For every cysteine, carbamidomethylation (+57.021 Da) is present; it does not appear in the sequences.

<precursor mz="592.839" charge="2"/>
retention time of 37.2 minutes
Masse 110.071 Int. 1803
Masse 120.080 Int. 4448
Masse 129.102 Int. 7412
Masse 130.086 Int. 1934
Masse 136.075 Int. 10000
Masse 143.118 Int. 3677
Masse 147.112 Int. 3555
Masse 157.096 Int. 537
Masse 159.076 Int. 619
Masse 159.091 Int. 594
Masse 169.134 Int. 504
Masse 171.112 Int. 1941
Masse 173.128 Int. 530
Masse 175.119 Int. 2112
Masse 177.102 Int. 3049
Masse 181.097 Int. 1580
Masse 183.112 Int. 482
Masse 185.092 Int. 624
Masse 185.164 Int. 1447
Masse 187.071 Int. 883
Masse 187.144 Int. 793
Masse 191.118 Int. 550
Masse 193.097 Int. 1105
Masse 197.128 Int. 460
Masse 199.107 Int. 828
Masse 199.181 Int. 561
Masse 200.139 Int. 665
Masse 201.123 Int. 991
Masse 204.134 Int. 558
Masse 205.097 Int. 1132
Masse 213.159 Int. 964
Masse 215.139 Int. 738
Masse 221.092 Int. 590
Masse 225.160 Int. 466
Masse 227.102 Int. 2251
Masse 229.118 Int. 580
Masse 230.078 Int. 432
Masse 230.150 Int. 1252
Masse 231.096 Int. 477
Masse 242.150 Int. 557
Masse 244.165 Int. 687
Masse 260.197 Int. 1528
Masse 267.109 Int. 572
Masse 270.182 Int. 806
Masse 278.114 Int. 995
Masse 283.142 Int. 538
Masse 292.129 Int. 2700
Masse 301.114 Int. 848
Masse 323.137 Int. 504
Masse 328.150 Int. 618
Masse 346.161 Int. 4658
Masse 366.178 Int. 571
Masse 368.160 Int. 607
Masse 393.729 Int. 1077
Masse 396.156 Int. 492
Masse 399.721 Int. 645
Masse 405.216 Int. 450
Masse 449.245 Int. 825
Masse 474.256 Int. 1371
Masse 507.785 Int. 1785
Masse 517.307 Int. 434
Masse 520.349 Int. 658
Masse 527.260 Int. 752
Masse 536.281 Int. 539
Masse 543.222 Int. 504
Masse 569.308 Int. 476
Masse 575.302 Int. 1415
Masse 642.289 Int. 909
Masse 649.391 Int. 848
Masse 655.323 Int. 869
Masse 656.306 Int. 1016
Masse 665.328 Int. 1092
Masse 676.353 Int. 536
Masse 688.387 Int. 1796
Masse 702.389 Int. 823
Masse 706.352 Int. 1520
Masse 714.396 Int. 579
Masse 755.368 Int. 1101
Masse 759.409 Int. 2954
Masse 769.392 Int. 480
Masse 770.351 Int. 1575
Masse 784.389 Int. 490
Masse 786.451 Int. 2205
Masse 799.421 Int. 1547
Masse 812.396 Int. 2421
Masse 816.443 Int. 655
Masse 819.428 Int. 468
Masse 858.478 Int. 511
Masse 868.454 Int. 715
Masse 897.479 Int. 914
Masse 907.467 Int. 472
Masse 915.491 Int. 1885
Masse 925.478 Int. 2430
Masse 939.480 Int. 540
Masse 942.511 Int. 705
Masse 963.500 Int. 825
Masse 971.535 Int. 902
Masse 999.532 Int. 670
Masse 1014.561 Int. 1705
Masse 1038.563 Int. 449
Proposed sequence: GIVEHEFIIK
Estimated confidence: almost certain, 99%
Explained intensity: 38%
Backbone bonds with an ion: 8 of 9
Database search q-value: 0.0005
Observed mass: 1183.663 Da
Order not fixed by the main ion series: G1-I2
Peaks accounted for: 129.10 y1-H2O, 120.08 immonium F, 143.12 a2, 147.11 y1, 925.48 b8, 812.40 b7, 786.45 y6, 171.11 b2, 130.09 y1-NH3, 915.49 y7, 110.07 immonium H, 507.79 y8^2+, 1014.56 y8, 260.20 y2, 665.33 b6, 393.73 y6^2+, 897.48 y7-H2O, 649.39 y5, 449.25 y7-H2O^2+, 270.18 b3, 527.26 internal-HEFI, 520.35 y4, 366.18 internal-VEH, 536.28 b5, 543.22 internal-EHEF, 907.47 b8-H2O, 1038.56 b9

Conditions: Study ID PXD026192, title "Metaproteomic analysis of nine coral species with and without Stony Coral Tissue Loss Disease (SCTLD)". Digestion of the proteins employed trypsin. MS instrument: Orbitrap Fusion Lumos.